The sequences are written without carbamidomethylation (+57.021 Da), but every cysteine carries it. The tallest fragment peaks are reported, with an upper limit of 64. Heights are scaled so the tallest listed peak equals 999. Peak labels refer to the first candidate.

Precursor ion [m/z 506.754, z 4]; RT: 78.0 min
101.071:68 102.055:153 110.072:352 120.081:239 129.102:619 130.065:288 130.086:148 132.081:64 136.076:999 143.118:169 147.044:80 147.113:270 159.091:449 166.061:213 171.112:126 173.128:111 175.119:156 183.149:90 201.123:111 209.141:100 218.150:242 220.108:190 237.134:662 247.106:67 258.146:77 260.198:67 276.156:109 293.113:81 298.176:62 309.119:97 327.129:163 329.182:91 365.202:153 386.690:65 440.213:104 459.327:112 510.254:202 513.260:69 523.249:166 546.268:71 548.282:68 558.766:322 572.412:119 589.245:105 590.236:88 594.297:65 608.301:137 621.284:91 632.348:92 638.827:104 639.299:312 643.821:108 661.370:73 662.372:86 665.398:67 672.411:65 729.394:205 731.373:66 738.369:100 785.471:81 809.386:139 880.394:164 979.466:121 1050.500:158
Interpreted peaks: 102.06 [imm(E)]; 110.07 [imm(H)]; 129.10 [y1-H2O]; 130.09 [y1-NH3]; 136.08 [imm(Y)]; 143.12 [int. AV-CO]; 147.11 [y1]; 171.11 [int. AV]; 201.12 [y2-NH3]; 209.14 [a2]; 218.15 [y2]; 237.13 [b2]; 293.11 [int. EY]; 329.18 [y3-H2O]; 386.69 [b7++]; 510.25 [y4]; 523.25 [b9++]; 558.77 [b10++]; 608.30 [b11++]; 621.28 [y5-H2O]; 639.30 [y5]; 643.82 [b12++]; 738.37 [y6]
Possible peptides:
- VHPN[Deamidated]SVHICAVAVEYEAK: 0.90
Modifications: deamidation on N4
Formula: C89H138N24O28S
Monoisotopic mass: 2022.9833 Da
Explained intensity: 53%
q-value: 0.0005
Protein match: NADPH--cytochrome P450 reductase (Por, P37040)
Organism: Mus musculus

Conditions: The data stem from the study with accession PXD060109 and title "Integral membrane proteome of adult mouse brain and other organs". Organism(s): Mus musculus. Sample conditions: genotype: wild type; material: lung; extract: integral membrane fraction (carbonate-extracted); time: adult. The proteins underwent trypsin digestion.